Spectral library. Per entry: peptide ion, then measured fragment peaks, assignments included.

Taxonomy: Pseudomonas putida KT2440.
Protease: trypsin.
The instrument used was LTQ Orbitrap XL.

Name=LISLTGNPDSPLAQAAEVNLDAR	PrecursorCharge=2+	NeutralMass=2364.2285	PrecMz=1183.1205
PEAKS
246.16 (0.165) y2, 296.20 (0.049) b3-18, 314.21 (0.046) b3, 361.18 (0.072) y3, 568.30 (0.047), 588.31 (0.167) y5,
682.38 (0.041) b7-17, 687.38 (0.083) y6, 699.40 (0.020) b7, 816.42 (0.085) y7, 833.93 (0.080) y16(2+), 887.45 (0.091) y8,
958.49 (0.213) y9, 1086.56 (0.103) y10, 1087.54 (0.019), 1157.59 (0.132) y11, 1158.58 (0.019), 1367.73 (0.460) y13,
1454.76 (0.210) y14, 1666.84 (1.000) y16, 1780.91 (0.024) y17, 1837.91 (0.167) y18, 1838.87 (0.077), 1938.95 (0.049) y19
Certainty: confident

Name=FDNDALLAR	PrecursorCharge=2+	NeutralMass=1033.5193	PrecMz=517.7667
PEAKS
72.08 (0.083), 86.10 (0.246) imm. L/I, 101.07 (0.071), 120.08 (1.000) imm. F, 173.13 (0.024), 175.12 (0.083) y1,
185.16 (0.102), 217.10 (0.119), 235.11 (0.200) a2, 246.16 (0.110) y2, 263.10 (0.156) b2, 359.24 (0.150) y3,
472.32 (0.162) y4, 543.36 (0.207) y5, 591.29 (0.033), 658.39 (0.117) y6, 704.37 (0.044), 772.43 (0.246) y7,
870.43 (0.015) y8-17, 887.46 (0.178) y8
Certainty: confident